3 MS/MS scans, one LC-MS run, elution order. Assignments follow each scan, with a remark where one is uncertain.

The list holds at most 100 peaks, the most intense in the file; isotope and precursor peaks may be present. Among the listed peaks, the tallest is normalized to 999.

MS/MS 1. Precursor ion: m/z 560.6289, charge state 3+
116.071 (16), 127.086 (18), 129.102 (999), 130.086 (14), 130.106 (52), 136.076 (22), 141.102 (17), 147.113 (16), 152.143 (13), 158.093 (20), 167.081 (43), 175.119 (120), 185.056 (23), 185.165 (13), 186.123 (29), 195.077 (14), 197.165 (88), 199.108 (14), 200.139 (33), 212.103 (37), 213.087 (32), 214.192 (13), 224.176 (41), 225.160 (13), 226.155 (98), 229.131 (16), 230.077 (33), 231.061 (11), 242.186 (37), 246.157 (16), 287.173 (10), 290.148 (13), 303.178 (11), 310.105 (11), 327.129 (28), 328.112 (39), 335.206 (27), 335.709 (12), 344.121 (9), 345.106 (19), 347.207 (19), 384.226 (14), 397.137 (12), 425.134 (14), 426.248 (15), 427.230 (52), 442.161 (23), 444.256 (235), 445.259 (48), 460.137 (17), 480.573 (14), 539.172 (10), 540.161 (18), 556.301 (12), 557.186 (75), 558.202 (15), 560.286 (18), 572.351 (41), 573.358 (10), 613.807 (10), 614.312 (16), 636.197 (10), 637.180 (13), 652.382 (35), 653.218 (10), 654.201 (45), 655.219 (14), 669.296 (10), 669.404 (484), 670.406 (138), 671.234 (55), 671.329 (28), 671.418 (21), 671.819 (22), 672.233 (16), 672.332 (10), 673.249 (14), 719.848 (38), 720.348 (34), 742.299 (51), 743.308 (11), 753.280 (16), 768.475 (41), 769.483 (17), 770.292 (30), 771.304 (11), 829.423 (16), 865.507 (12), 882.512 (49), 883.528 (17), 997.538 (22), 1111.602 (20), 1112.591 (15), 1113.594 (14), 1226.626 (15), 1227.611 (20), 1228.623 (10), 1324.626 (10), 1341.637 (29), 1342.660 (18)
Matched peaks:
y1: 175.119
y2: 246.157
y3: 347.207
y4: 444.256
y5: 572.351
y6: 669.404
y6^2: 335.206
y7: 768.475
y8: 882.512
y9: 997.538
y10: 1111.602
y10^2: 556.301
y11: 1226.626
y11^2: 613.807
y12: 1341.637
y12^2: 671.329
y13^2: 719.848
b2: 242.186
y1-NH3: 158.093
y2-NH3: 229.131
y4-H2O: 426.248
y4-NH3: 427.230
y6-NH3: 652.382
y12-NH3: 1324.626
b2-H2O: 224.176
b2-NH3: 225.160
a2: 214.192
internal-PN[Deamidated]D: 328.112
internal-NDN: 344.121
internal-N[Deamidated]DN: 345.106
internal-PN[Deamidated]DND: 557.186
y6^2+i: 335.709
y4+i: 445.259
y5+i: 573.358
y6+i: 670.406
y13^2+i: 720.348
y7+i: 769.483
Matches:
  KIPN[Deamidated]DNDNVPKPTAR - fair, 70%
  KIPNDN[Deamidated]DNVPKPTAR - speculative, 20%
Positional isomers that this scan does not fully resolve.

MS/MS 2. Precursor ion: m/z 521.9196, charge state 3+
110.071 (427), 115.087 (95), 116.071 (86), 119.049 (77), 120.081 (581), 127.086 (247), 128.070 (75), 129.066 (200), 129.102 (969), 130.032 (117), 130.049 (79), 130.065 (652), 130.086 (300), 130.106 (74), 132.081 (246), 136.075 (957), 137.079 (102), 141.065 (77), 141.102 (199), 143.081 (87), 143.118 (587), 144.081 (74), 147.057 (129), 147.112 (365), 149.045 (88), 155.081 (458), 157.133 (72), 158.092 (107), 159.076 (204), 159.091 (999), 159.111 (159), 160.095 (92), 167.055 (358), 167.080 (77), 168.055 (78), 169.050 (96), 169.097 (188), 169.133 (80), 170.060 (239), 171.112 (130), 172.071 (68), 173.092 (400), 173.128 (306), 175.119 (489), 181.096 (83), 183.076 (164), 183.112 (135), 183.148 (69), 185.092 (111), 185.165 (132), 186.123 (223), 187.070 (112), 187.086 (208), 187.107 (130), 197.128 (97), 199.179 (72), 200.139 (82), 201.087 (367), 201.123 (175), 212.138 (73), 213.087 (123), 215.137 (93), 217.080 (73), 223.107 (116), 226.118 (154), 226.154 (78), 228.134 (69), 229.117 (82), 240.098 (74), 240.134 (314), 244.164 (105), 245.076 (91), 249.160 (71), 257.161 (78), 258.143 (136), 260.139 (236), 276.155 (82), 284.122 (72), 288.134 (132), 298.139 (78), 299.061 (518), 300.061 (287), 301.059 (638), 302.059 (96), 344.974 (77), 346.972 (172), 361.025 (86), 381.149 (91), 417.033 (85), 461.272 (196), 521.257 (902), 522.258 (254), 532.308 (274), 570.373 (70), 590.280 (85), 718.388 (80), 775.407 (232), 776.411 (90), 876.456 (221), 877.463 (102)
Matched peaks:
y1: 147.112
y2: 276.155
y3: 461.272
y4: 532.308
y5: 718.388
y6: 775.407
y7: 876.456
b2: 201.087
y1-H2O: 129.102
y1-NH3: 130.086
y2-H2O: 258.143
b2-H2O: 183.076
a2: 173.092
Imm-W: 159.091
Imm-W+i: 160.095
y6+i: 776.411
y7+i: 877.463
Matches:
  EAAETWTGWAK[Carbamidomethyl]EK - fair, 75%
  another sequence or form - speculative, 25%

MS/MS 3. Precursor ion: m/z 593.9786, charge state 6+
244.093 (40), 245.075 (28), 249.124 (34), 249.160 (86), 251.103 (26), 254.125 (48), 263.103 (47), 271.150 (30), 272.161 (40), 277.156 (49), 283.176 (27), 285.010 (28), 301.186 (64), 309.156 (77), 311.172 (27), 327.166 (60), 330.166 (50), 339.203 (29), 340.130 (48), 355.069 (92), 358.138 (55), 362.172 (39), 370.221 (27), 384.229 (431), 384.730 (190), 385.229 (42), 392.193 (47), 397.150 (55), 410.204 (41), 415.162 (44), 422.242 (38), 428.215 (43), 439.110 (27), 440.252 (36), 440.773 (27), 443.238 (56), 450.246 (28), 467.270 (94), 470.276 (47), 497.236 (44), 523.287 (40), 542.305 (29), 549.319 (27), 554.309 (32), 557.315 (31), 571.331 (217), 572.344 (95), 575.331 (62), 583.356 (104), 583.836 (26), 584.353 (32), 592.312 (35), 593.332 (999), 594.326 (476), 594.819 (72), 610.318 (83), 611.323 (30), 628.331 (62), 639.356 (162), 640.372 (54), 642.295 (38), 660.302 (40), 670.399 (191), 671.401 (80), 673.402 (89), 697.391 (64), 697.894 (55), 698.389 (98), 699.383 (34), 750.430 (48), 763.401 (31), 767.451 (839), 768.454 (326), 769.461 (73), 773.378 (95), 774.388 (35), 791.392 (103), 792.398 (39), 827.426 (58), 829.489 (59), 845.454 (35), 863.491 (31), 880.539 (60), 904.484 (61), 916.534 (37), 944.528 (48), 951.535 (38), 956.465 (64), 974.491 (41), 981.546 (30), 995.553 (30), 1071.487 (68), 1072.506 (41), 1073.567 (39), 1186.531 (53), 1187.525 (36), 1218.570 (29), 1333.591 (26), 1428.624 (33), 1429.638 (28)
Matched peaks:
y3: 301.186
y5: 571.331
y6: 670.399
y7: 767.451
y7^2: 384.229
y8: 880.539
y8^2: 440.773
y28^3: 1073.567
b4: 339.203
b5: 440.252
b7: 628.331
b8: 791.392
b9: 904.484
y3-H2O: 283.176
y5-NH3: 554.309
y7-NH3: 750.430
b5-H2O: 422.242
b6-H2O: 523.287
b7-H2O: 610.318
b8-H2O: 773.378
a8: 763.401
internal-QD: 244.093
internal-DE: 245.075
internal-YL-CO: 249.160
internal-SY: 251.103
internal-DF: 263.103
internal-NR: 271.150
internal-YL: 277.156
internal-PVN: 311.172
internal-PAGT: 327.166
internal-NQD: 358.138
internal-VDF: 362.172
internal-VNR: 370.221
internal-PAGTT: 428.215
internal-PVNR: 467.270
internal-RVVD: 470.276
y7^2+i: 384.730
y7^2+2i: 385.229
b7-H2O+i: 611.323
y6+i: 671.401
y7+i: 768.454
y7+2i: 769.461
b8+i: 792.398
Matches:
  IPAGTTSYLVNQDDEEDLRVVDFVIPVNRPGK via the M+2 peak - good, 90%
Molecular formula: C157H250N42O52

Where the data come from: The proteins had been digested by trypsin. Which fragmentation method? HCD.